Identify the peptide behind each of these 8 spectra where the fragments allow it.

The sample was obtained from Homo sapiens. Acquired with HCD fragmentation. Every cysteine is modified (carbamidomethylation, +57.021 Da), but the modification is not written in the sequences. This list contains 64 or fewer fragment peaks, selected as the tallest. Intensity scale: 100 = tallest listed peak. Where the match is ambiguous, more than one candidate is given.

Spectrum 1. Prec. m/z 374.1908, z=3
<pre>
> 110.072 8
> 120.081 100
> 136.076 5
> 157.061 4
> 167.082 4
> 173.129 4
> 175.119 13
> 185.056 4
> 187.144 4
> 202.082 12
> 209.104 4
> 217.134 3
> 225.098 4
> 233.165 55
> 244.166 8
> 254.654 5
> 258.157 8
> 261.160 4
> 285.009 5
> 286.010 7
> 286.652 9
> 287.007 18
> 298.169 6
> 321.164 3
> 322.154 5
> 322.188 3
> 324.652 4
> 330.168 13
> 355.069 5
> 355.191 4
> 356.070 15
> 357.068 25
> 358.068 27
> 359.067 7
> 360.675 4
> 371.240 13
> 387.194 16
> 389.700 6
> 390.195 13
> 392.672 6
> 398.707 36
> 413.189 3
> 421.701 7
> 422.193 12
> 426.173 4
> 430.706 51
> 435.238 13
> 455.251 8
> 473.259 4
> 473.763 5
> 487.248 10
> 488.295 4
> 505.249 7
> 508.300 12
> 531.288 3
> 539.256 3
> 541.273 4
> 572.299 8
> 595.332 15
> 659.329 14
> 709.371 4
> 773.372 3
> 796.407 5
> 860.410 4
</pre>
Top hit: FISNSHLM(ox)R 99%
Molecular formula: C48H77N15O14S
Precursor mass error: +0.9 ppm
Peak labels: 120.081 immonium F, 233.165 a2, 430.706 y7 2+, 398.707 y7-CH4SO 2+, 387.194 y6 2+, 595.332 y5-CH4SO, 659.329 y5, 371.240 y3-CH4SO, 330.168 y5 2+, 175.119 y1, 435.238 y3, 202.082 int SN, 508.300 y4-CH4SO, 422.193 y7-NH3 2+, 487.248 y8 2+, 286.652 y4 2+, 455.251 y8-CH4SO 2+, 572.299 y4, 258.157 y2-CH4SO, 110.072 immonium H, 421.701 y7-H2O 2+, 298.169 y5-CH4SO 2+, 796.407 y7-CH4SO, 254.654 y4-CH4SO 2+, 322.154 y2, 709.371 y6-CH4SO, 225.098 int SH, 261.160 b2, 355.191 y6-CH4SO 2+, 426.173 int SNSH, 860.410 y7, 773.372 y6, 321.164 y5-H2O 2+

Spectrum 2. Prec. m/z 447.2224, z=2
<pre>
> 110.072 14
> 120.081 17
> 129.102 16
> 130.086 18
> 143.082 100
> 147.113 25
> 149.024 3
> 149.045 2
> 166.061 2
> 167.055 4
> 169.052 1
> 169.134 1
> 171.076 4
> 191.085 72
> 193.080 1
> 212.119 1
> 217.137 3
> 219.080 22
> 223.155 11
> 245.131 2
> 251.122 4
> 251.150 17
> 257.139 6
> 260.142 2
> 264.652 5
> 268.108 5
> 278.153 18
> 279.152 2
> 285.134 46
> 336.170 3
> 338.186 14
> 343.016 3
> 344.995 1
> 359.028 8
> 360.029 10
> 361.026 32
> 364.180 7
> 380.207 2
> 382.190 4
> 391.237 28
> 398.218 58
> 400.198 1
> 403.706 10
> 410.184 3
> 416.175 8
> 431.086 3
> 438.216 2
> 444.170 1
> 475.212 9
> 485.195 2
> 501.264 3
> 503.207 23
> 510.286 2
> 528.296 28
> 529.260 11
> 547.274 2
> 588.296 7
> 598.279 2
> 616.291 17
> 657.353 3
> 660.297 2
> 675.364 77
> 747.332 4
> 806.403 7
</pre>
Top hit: SMFHIMK 99%
Molecular formula: C40H64N10O9S2
Precursor mass error: +0.4 ppm
Peak labels: 675.364 y5, 191.085 a2, 398.218 int FHI, 285.134 int FH, 528.296 y4, 391.237 y3, 147.113 y1, 503.207 b4, 219.080 b2, 130.086 y1-NH3, 278.153 y2, 616.291 b5, 251.150 int HI, 120.081 immonium F, 129.102 y1-H2O, 338.186 y5 2+, 110.072 immonium H, 223.155 int HI-CO, 529.260 int MFHI, 403.706 y6 2+, 475.212 a4, 416.175 int MFH, 806.403 y6, 588.296 a5, 257.139 int FH-CO, 264.652 y4 2+, 747.332 b6, 382.190 int HIM, 217.137 int IM-CO, 260.142 y2-H2O, 485.195 b4-H2O, 598.279 b5-H2O, 510.286 y4-H2O, 245.131 int IM, 438.216 p-H2O 2+

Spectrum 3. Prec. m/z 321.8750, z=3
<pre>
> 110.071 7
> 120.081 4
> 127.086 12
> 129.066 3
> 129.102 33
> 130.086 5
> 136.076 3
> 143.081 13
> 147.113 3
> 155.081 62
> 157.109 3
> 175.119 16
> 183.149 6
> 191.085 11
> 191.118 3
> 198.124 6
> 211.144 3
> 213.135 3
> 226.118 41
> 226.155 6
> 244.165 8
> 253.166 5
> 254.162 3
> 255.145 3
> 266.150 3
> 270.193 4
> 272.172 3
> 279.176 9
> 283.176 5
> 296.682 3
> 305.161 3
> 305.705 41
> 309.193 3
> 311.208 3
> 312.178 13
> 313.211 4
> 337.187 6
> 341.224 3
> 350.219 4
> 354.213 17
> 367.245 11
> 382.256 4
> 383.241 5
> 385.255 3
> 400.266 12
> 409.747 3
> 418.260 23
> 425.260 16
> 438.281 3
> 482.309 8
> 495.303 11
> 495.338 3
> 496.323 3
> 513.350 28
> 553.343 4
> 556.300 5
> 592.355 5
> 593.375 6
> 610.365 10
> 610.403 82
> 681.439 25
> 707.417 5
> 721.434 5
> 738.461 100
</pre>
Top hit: KPGAPLRPK 99%
Molecular formula: C44H78N14O10
Precursor mass error: +0.7 ppm
Peak labels: 738.461 y7, 610.403 y5, 155.081 int PG, 226.118 int PGA, 305.705 y5 2+, 129.102 y1-H2O, 513.350 y4, 681.439 y6, 418.260 y8 2+, 354.213 b4, 400.266 y3, 127.086 int PG-CO, 367.245 int PLR, 279.176 y8 3+, 244.165 y2, 482.309 p 2+, 226.155 b2, 337.187 b4-NH3, 183.149 int PL-CO, 593.375 y5-NH3, 592.355 int PGAPLR, 283.176 b3, 130.086 y1-NH3, 383.241 y3-NH3, 721.434 y7-NH3, 270.193 int LR, 382.256 y3-H2O, 496.323 y4-NH3, 495.338 y4-H2O, 409.747 y8-NH3 2+, 266.150 b3-NH3, 129.066 int GA, 438.281 int APLR, 211.144 int PL, 341.224 y6 2+, 147.113 y1, 254.162 int RP

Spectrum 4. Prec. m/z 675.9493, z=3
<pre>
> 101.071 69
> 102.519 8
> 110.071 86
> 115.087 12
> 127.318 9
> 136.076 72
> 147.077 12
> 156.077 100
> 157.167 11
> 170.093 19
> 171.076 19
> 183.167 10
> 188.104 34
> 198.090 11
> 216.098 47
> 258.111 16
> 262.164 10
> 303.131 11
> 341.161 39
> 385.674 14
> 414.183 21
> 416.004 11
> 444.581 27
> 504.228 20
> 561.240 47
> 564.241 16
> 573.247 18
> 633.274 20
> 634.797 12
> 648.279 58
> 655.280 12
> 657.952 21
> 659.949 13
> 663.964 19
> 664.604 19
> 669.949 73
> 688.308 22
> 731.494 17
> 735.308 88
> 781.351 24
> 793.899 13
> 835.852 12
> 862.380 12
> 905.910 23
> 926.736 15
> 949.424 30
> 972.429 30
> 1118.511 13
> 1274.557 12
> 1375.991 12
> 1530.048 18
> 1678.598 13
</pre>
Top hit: QSSYGQHGSGSSQSSGYGQH 90%
Molecular formula: C81H116N28O34
Precursor mass error: +2.6 ppm
Peak labels: 156.077 y1, 735.308 y7, 110.071 immonium H, 669.949 p-H2O 3+, 136.076 immonium Y, 101.071 a1, 648.279 y6, 561.240 y5, 216.098 b2, 341.161 y3, 188.104 a2, 414.183 b8-H2O 2+, 633.274 b6-H2O, 504.228 y4, 303.131 b3, 198.090 b2-H2O

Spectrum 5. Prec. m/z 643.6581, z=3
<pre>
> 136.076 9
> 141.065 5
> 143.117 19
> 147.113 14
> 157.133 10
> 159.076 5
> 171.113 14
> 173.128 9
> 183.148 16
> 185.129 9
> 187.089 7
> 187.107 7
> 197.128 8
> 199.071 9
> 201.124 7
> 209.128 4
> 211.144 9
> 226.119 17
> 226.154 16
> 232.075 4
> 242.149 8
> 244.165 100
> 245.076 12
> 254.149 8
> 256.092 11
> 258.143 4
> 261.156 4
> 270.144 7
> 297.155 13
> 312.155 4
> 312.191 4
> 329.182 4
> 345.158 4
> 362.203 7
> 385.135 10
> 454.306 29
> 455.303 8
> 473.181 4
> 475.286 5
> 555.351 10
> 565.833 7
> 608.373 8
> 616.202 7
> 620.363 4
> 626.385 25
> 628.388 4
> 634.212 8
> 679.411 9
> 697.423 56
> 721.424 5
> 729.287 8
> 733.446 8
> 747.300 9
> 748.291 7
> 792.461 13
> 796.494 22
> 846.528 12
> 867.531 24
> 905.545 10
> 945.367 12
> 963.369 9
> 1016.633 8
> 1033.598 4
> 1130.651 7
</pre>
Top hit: (carb)-TDECAIESIAVAATPIPK 90%
Molecular formula: C82H137N21O30S
Precursor mass error: -1.9 ppm
Peak labels: 244.165 y2, 697.423 y7, 454.306 y4, 626.385 y6, 867.531 y9, 796.494 y8, 143.117 int AV-CO, 183.148 int PI-CO, 226.154 y2-H2O, 171.113 int AV, 147.113 y1, 245.076 int DE, 157.133 int AI-CO, 555.351 y5, 185.129 int AI, 173.128 int SI-CO, 211.144 int PI, 679.411 y7-H2O, 608.373 y6-H2O, 242.149 int AVA, 270.144 int ATP, 201.124 int SI, 312.191 int TPI, 232.075 int CA, 345.158 int CAI

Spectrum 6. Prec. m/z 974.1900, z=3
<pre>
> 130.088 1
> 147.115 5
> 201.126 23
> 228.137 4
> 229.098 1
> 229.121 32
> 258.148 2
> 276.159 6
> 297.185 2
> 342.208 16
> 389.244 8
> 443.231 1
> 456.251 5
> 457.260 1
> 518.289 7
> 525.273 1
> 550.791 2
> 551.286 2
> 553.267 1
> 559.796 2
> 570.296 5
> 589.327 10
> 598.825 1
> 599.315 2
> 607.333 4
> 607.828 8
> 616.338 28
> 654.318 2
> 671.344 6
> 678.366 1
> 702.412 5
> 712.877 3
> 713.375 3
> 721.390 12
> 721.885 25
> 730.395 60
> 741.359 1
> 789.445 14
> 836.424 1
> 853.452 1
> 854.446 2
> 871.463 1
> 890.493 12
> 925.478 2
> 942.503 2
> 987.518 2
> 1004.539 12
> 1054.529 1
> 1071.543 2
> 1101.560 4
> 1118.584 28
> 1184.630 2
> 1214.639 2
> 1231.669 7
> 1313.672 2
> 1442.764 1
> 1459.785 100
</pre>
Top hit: LDTKLMASTQPFKDIINNTSLAELEK 99%
Molecular formula: C128H214N32O43S
Precursor mass error: +7.5 ppm
Peak labels: 1459.785 y13, 730.395 y13 2+, 229.121 b2, 1118.584 y10, 616.338 y11 2+, 721.885 y13-NH3 2+, 201.126 a2, 342.208 int DII, 789.445 y7, 890.493 y8, 1004.539 y9, 721.390 y13-H2O 2+, 589.327 y5, 607.828 y11-NH3 2+, 389.244 y3, 518.289 y4, 1231.669 y11, 276.159 y2, 702.412 y6, 456.251 int DIIN, 147.115 y1, 1101.560 y10-NH3, 228.137 int IN, 607.333 y11-H2O 2+, 559.796 y10 2+, 1214.639 y11-NH3, 987.518 y9-NH3, 551.286 y10-NH3 2+, 550.791 y10-H2O 2+, 258.148 y2-H2O, 1442.764 y13-NH3, 229.098 int NN, 443.231 int INNT, 130.088 y1-NH3

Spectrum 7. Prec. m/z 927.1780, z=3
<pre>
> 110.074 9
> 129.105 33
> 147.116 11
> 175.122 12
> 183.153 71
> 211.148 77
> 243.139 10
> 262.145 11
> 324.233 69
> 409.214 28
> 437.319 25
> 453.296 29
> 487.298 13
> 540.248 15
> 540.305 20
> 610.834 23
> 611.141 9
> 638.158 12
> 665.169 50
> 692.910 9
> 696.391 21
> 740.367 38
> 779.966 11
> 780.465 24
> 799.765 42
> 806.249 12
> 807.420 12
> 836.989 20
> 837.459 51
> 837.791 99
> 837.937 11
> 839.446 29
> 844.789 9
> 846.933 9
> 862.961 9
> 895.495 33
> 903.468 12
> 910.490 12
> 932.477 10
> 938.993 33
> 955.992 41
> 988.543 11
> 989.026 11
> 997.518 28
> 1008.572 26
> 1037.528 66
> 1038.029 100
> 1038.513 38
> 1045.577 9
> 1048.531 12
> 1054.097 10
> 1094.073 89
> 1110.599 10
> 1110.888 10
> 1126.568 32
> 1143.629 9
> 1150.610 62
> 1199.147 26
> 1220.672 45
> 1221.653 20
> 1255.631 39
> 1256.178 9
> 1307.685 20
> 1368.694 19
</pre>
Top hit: LRIPILYGEVEKLEESAVTVMFDK 90%
Molecular formula: C127H207N29O38S
Precursor mass error: +8.8 ppm
Peak labels: 1038.029 y18 2+ isotope, 837.791 y22 3+ isotope, 1094.073 y19 2+, 1037.528 y18 2+, 1150.610 y20 2+, 837.459 y22 3+, 799.765 y21 3+, 955.992 y17 2+, 740.367 y6, 129.105 y1-H2O, 1126.568 y10, 839.446 y7, 997.518 y9, 409.214 y3, 1199.147 y21 2+, 1368.694 y12, 910.490 y8, 147.116 y1, 262.145 y2, 862.961 y15 2+

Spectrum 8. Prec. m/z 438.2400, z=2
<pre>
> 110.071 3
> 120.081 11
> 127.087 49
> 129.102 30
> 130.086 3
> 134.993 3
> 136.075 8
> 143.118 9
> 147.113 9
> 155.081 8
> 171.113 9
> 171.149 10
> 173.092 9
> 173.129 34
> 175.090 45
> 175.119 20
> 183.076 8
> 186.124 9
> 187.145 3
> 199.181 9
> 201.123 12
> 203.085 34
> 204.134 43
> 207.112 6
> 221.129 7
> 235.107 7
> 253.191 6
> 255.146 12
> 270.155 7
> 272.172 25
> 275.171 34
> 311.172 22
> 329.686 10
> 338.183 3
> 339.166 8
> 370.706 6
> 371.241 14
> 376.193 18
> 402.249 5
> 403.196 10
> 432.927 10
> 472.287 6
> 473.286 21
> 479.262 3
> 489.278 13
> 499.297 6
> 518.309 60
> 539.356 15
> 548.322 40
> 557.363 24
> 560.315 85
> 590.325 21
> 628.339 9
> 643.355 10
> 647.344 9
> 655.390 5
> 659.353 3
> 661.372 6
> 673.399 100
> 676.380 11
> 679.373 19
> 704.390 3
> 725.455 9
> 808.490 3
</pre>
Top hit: (ac)-CIAIATGK 40% or AMLSANIR 30% or other 30%
Peak labels for the first candidate: 204.134 y2, 129.102 y1-H2O, 147.113 y1, 186.124 y2-H2O, 130.086 y1-NH3